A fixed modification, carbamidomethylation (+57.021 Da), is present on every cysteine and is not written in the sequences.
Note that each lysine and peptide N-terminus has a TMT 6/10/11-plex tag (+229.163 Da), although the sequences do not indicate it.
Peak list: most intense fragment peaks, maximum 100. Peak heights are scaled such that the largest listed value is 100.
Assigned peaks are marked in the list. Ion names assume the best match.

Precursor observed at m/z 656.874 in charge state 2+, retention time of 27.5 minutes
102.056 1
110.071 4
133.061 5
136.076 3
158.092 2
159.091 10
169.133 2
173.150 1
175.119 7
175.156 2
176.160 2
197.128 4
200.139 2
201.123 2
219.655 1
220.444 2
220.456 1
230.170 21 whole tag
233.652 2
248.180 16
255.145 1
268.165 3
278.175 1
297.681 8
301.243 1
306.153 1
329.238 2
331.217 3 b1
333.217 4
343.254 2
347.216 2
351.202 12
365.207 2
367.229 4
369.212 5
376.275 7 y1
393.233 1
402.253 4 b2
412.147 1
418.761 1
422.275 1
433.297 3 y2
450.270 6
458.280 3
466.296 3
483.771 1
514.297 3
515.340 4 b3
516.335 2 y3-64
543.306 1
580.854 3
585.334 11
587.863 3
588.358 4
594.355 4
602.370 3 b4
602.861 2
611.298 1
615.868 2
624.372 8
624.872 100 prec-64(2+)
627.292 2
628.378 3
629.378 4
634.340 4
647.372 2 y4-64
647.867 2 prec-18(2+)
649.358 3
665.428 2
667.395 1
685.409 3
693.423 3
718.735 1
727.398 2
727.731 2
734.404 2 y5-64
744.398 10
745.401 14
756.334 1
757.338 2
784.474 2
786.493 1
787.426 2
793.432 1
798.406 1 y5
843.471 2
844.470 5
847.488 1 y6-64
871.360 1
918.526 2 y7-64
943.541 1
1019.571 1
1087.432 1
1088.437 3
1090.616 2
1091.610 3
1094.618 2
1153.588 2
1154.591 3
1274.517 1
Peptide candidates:
- TALSMM[Oxidation]GK	50%
- TALSM[Oxidation]MGK	40%
The peaks do not settle the modification site.
Neutral mass: 1311.733 Da

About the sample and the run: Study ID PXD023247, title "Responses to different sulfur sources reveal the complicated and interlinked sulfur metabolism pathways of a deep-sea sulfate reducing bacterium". Derived from Oceanidesulfovibrio marinus. Conditions of this sample: run type: fraction series; strain: CS1; material: cells. Cleaved with trypsin. Run on Q Exactive Plus, fragmented with HCD.